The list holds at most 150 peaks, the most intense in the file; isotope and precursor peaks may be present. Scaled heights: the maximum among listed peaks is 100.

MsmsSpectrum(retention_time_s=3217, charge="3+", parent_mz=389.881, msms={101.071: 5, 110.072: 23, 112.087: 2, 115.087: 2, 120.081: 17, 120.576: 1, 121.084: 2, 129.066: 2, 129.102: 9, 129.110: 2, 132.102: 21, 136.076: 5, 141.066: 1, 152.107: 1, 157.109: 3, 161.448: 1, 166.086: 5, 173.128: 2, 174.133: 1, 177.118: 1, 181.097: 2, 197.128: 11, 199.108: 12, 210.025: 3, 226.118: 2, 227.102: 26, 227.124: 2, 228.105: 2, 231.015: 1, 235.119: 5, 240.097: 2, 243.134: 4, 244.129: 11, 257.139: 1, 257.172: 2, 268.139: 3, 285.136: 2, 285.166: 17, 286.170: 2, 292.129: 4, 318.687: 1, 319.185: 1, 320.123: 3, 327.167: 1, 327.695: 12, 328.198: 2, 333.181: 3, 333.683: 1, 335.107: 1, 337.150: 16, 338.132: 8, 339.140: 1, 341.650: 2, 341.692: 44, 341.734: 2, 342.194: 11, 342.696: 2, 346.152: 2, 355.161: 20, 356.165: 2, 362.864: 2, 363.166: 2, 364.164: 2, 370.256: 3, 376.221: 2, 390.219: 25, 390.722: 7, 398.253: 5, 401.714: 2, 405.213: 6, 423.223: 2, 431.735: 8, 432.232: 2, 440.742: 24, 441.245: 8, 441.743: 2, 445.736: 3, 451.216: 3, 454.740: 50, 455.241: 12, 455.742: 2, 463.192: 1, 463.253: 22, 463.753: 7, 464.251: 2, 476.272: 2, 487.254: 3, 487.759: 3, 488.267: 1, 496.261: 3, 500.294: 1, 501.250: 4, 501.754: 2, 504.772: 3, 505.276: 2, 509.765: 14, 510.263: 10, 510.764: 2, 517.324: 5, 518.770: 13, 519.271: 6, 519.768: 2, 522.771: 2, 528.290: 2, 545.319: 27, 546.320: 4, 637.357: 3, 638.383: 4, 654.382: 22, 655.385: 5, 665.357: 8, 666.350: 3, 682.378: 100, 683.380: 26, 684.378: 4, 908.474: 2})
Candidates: {"RQLFHPEQL": 0.50, "RQIFHPEQL": 0.50}
The I/L forms fit the peaks equally well.
Identified fragments for the first candidate: 132.10 is y1+, 285.17 is b2+, 398.25 is b3+, 545.32 is b4+, 682.38 is b5+, 341.69 is b5++, 908.47 is b7+, 454.74 is b7++, 518.77 is b8++, 243.13 is y2-NH3+, 268.14 is b2-NH3+, 528.29 is b4-NH3+, 665.36 is b5-NH3+, 333.18 is b5-NH3++, 445.74 is b7-H2O++, 509.77 is b8-H2O++, 257.17 is a2+, 370.26 is a3+, 517.32 is a4+, 654.38 is a5+, 199.11 is int PE-CO, 227.10 is int PE, 235.12 is int HP, 257.14 is int FH-CO, 285.14 is int FH, 337.15 is int PEQ-H2O, 346.15 is int HPE-H2O, 355.16 is int PEQ, 364.16 is int HPE, 101.07 is imm. Q, 110.07 is imm. H, 112.09 is imm. R-NH3, 120.08 is imm. F, 121.08 is imm. F M+1, 228.11 is int PE M+1, 286.17 is b2+ M+1, 333.68 is b5-NH3++ M+1, 342.19 is b5++ M+1, 342.70 is b5++ M+2, 356.17 is int PEQ M+1, 455.24 is b7++ M+1, 455.74 is b7++ M+2, 510.26 is b8-H2O++ M+1, 510.76 is b8-H2O++ M+2, 519.27 is b8++ M+1, 519.77 is b8++ M+2, 546.32 is b4+ M+1, 655.39 is a5+ M+1, 683.38 is b5+ M+1, 684.38 is b5+ M+2

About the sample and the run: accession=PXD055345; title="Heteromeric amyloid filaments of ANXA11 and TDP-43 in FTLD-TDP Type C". Organism: Homo sapiens. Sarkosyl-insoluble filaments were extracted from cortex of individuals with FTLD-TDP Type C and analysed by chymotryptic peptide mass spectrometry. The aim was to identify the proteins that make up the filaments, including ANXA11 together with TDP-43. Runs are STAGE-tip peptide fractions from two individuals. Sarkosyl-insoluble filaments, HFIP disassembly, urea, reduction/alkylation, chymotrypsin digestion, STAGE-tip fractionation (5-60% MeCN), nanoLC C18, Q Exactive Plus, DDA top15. Proteolysis: chymotrypsin. Mass spectrometer Q Exactive Plus, fragmentation HCD.